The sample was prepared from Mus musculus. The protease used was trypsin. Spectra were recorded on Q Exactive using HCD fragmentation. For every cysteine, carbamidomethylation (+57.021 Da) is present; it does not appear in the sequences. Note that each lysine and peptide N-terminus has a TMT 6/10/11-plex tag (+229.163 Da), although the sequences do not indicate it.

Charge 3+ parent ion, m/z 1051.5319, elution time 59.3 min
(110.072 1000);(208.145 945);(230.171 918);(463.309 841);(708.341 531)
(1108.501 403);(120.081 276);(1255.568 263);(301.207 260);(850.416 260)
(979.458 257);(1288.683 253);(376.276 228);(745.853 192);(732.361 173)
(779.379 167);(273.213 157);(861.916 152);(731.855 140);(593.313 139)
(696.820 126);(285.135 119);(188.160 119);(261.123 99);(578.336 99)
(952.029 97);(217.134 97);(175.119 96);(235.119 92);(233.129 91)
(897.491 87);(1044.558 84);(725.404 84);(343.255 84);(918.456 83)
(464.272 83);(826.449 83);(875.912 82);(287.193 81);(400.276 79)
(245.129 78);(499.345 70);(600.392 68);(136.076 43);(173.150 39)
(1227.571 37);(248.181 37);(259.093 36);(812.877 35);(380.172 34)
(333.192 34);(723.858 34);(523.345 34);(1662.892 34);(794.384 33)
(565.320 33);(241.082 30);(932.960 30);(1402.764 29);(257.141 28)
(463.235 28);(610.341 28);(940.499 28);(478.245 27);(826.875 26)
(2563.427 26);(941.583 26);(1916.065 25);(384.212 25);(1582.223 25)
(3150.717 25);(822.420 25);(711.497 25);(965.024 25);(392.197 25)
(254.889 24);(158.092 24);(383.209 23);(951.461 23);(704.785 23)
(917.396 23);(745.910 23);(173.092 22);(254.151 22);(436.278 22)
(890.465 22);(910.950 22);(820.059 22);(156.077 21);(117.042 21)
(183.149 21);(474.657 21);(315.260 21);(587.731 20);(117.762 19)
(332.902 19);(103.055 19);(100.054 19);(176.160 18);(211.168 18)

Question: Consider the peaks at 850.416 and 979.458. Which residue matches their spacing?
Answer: Measured gap 129.042 versus residue mass 129.043: a match to glutamate (E).

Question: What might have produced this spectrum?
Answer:
- AYEDAAEEFHPYIPFFATFDSKV, confident, 99%

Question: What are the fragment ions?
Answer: 301.207 is b1, 464.272 is b2, 593.313 is b3, 708.341 is b4, 779.379 is b5, 850.416 is b6, 979.458 is b7, 1108.501 is b8, 1255.568 is b9, 696.820 is b10(2+), 826.875 is b12(2+), 940.499 is y14-H2O(2+), 273.213 is a1, 436.278 is a2, 565.320 is a3, 822.420 is a6, 951.461 is a7, 1227.571 is a9, 392.197 is int PFF, 463.235 is int PFFA, 110.072 is Imm-H, 120.081 is Imm-F, 136.076 is Imm-Y, 230.171 is tag ion

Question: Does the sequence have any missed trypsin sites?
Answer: Missed sites: 1, after K22.

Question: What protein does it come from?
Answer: Calsequestrin-1 (Casq1, O09165), residues 196 to 218.